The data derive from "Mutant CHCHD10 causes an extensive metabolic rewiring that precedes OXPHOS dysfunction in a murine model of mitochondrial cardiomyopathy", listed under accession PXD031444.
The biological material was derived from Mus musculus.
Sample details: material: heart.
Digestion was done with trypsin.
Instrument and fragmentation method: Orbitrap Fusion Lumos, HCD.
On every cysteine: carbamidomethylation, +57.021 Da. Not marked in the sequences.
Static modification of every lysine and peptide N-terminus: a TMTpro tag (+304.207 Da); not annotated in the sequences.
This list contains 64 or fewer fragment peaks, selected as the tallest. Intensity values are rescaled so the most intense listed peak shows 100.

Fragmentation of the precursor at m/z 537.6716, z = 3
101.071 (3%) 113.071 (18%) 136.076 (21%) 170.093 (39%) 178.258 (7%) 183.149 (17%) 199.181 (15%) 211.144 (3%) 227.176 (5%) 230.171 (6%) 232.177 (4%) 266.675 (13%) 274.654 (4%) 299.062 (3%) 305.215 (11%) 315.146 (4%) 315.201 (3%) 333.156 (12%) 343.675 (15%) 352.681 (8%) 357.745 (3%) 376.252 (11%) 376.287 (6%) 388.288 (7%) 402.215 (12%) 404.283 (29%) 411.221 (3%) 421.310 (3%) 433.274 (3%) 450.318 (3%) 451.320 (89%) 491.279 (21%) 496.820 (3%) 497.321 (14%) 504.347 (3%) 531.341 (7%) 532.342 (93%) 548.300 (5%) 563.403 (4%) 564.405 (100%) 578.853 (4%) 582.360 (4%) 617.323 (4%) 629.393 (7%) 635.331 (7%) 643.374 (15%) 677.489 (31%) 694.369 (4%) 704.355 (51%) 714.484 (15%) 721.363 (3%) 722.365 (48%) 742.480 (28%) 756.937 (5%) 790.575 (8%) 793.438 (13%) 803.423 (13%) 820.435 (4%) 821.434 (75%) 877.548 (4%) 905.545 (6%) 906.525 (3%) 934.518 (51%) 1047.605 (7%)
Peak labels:
mz,ion
451.320,y(1)+
564.405,y(2)+
677.489,y(3)+
790.575,y(4)+
376.252,b(1)+
491.279,b(2)+
548.300,b(3)+
635.331,b(4)+
722.365,b(5)+
821.434,b(6)+
934.518,b(7)+
1047.605,b(8)+
617.323,b(4)-H2O+
704.355,b(5)-H2O+
803.423,b(6)-H2O+
694.369,a(5)+
793.438,a(6)+
906.525,a(7)+
199.181,int(LI-CO)
227.176,int(LI)
305.215,cleaved tag
Match: ADGSSVLIIK, very high, 99%
Modified residues: only the fixed ones
Elemental formula: C60[13C]14H129N13[15N]4O21
Precursor error: +1.8 ppm
Backbone bonds with an ion: 9 of 9
Organism: Mus musculus
Order not fixed by the main ion series: none